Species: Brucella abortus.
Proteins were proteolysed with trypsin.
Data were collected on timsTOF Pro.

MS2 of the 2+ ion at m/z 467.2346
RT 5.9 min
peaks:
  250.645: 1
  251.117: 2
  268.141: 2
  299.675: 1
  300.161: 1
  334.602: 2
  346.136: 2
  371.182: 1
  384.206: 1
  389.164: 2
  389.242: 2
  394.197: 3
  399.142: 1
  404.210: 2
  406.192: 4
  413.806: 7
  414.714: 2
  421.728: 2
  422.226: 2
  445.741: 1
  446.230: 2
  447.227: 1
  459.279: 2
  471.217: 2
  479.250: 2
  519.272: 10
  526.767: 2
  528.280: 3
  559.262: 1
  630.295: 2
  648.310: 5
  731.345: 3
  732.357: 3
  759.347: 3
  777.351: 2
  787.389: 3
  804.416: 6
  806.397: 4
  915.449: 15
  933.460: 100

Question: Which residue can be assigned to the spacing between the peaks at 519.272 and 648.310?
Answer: Here the gap is 129.038, a match for glutamate (E) with its residue mass of 129.043.

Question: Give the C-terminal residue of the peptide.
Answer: Arginine, R.

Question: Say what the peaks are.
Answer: b2-H2O at 268.14, y3-NH3 at 389.16, y6-NH3++ at 394.20, y3 at 406.19, y4 at 519.27, b4 at 528.28, y5 at 648.31, b6 at 759.35, y6-NH3 at 787.39, y6 at 804.42, prec at 933.46

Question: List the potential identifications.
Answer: EREIC(cam)AR
P(correct): 99%
Lower-ranked matches: n/a

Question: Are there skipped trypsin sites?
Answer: Missed sites: 1, after R2.

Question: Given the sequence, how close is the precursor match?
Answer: Error +5.2 ppm vs. calculated m/z 467.2322.

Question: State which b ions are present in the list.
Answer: b4 and b6.